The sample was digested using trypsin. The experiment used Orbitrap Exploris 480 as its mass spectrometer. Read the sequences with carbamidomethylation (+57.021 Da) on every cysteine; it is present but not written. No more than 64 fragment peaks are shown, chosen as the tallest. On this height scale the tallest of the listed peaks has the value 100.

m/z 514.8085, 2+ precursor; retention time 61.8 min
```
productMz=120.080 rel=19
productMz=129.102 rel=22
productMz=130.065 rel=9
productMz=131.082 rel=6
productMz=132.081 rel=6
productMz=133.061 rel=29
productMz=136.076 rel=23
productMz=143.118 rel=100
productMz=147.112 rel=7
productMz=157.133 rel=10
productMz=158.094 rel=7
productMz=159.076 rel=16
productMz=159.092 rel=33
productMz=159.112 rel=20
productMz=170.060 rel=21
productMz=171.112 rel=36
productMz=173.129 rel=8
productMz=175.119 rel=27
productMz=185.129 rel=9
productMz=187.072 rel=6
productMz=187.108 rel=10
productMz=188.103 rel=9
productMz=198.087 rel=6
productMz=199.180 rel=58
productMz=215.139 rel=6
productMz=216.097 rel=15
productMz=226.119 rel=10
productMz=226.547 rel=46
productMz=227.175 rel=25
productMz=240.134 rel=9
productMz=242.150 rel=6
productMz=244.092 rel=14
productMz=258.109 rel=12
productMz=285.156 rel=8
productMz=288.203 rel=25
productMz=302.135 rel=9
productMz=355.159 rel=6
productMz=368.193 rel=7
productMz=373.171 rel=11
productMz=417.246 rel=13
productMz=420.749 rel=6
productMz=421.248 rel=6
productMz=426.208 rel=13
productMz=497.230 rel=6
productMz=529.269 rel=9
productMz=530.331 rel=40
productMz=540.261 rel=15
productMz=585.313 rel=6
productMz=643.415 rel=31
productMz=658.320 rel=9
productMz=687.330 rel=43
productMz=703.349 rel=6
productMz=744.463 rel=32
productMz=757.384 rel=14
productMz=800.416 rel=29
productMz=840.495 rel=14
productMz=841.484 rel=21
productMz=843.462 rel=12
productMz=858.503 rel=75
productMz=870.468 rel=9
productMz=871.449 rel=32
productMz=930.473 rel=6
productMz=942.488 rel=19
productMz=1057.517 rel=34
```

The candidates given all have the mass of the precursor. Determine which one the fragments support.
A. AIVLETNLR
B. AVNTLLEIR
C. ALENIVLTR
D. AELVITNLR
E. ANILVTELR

Answer: B
Count of matched b and y ions: 3 for A, 9 for B, 2 for C, 2 for D and 3 for E.

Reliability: 0.99
Fragment matches: a2 143.118, y7 858.503, y4 530.331, b2 171.112, y6 744.463, y5 643.415, y1 175.119, y2 288.203, y7-NH3 841.484, y7-H2O 840.495, y3 417.246, b3 285.156, b4-H2O 368.193, y1-NH3 158.094, y7-H2O^2 13C 421.248, y7-H2O^2 420.749
Probably mixed in: ILASVDAAIFNHNR (3+), giving b2 227.175, y4 540.261, y5 687.330, y6 800.416, y7 871.449, y8 942.488, y9 1057.517